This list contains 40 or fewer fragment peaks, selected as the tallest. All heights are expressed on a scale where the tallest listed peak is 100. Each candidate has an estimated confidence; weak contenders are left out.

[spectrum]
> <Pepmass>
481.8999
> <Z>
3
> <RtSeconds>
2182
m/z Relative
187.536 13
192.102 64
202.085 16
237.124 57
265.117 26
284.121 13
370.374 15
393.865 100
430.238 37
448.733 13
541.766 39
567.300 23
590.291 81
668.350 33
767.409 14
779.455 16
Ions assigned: 430.238 = y4, 567.300 = y5, 668.350 = y6, 767.409 = y7, 448.733 = y8(2+), 541.766 = y10(2+), 590.291 = y11(2+), 393.865 = y11(3+), 265.117 = b2, 237.124 = a2
Top candidate: YTPGEEVTHGTPR
Confidence: very high
Runners-up: -
Molecular formula: C62H94N18O22
Error: -0.8 ppm
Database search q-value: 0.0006
Measured neutral mass: 1442.678 Da

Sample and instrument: Species listed for the study: Ramazzottius varieornatus and Hypsibius exemplaris. Conditions of this sample: material: storage cells; treatment: starved 48 h. The peptides come from proteins digested with trypsin. Fragmentation by HCD; spectra measured on Orbitrap Exploris 480.